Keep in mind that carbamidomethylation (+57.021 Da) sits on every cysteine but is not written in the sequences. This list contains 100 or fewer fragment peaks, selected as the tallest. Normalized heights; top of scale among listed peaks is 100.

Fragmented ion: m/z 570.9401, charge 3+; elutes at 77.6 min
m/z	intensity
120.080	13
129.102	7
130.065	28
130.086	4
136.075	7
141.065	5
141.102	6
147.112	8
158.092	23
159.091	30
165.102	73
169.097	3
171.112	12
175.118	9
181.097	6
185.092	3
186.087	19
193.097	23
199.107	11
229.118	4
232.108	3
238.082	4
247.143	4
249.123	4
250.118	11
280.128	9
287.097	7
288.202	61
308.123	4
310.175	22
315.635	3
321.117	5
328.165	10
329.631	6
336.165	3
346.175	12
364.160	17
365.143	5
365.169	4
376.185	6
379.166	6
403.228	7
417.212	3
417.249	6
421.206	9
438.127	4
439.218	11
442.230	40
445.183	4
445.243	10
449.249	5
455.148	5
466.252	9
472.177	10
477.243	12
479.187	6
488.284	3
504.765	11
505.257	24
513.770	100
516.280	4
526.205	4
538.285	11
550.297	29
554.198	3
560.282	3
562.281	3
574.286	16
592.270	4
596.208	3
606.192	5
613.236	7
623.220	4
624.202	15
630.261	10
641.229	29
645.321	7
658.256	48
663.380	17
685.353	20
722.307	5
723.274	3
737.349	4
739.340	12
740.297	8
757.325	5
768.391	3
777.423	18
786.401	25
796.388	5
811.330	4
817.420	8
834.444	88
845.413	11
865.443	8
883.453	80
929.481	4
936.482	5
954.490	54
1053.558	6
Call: NADGNWVAPTFVEYK, probability 0.99
Modifications: none
Molecular formula: C79H111N19O24
Error: -3.8 ppm
Backbone bonds with an ion: 11 of 14
Protein match: Uncharacterized protein (NVIE_027290, A0A060HPE4)
Protein's organism: Nitrososphaera viennensis
Interpreted peaks:
147.11  y1
310.18  y2
439.22  y3
538.29  y4
685.35  y5
786.40  y6
883.45  y7
442.23  y7++
954.49  y8
1053.56  y9
186.09  b2
472.18  b5
658.26  b6
757.33  b7
129.10  y1-H2O
130.09  y1-NH3
421.21  y3-H2O
768.39  y6-H2O
865.44  y7-H2O
936.48  y8-H2O
455.15  b5-NH3
641.23  b6-NH3
740.30  b7-NH3
811.33  b8-NH3
158.09  a2
630.26  a6
287.10  int DGN
328.17  int PTF-H2O
346.18  int PTF
376.19  int FVE
417.21  int APTF
445.24  int PTFV
574.29  int PTFVE
737.35  int PTFVEY
120.08  imm. F
136.08  imm. Y
159.09  imm. W

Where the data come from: Sample origin: Nitrososphaera viennensis EN76. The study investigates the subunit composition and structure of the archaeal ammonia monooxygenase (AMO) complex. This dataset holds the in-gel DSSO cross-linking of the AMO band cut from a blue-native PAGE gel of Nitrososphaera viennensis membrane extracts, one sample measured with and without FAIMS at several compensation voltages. Experimental condition: strain: EN76; material: membrane protein complex (ammonia monooxygenase band); treatment: DSSO cross-linking; medium: freshwater medium with ammonium chloride and pyruvate, continuous culture; extract: DDM membrane extract, BN-PAGE band 7. Cleavage enzyme: trypsin. Mass spectrometer Q Exactive HF, fragmentation HCD.